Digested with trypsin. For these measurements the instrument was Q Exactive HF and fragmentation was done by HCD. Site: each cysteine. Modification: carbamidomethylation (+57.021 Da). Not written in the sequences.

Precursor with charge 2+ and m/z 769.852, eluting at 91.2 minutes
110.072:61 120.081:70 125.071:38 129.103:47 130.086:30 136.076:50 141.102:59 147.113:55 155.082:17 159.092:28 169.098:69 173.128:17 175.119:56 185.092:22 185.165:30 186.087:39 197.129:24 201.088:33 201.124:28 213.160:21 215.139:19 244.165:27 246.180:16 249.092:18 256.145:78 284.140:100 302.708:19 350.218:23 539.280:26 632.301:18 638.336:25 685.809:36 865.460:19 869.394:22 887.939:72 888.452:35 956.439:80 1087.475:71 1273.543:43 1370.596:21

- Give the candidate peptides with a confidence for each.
  PAPWMSSQDGTSFK
Confidence: very strong

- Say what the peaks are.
  147.113,y1
539.280,y5
869.394,y8
956.439,y9
1087.475,y10
1273.543,y11
1370.596,y12
685.809,y12²⁺
169.098,b2
129.103,y1-H2O
130.086,y1-NH3
141.102,a2
120.081,immonium F
159.092,immonium W

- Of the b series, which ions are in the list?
  b2.